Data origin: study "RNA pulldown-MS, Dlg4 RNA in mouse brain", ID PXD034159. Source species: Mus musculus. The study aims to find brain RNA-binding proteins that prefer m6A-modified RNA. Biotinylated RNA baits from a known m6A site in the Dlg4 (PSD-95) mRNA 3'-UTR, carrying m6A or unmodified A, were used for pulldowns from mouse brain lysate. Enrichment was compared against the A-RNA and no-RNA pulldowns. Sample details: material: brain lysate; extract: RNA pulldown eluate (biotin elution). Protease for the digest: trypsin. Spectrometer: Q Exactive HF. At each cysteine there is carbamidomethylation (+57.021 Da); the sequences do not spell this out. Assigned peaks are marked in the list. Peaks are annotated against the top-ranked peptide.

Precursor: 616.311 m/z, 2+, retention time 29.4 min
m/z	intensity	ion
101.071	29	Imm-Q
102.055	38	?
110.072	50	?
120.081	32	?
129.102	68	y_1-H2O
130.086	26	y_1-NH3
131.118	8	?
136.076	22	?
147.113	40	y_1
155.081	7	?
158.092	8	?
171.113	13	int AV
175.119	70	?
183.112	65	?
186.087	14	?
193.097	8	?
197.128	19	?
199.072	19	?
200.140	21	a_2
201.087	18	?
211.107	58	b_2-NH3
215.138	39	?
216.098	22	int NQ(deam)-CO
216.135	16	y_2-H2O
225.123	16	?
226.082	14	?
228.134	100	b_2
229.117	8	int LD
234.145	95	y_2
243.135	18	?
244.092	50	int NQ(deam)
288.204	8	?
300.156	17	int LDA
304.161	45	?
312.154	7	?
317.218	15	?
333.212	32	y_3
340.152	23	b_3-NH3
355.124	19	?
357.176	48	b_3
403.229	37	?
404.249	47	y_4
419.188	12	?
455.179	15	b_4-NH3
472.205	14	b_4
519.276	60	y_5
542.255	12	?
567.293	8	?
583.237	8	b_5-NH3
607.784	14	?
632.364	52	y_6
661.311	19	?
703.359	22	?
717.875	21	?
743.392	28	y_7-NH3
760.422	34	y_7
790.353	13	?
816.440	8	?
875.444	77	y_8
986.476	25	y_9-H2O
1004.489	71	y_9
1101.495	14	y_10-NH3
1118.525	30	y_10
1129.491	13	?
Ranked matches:
1) LNQ(deam)DQLDAVSK, probability 99%
Calculated mass: 1230.6092 Da
Taxon: Mus musculus
Neutral mass: 1230.607 Da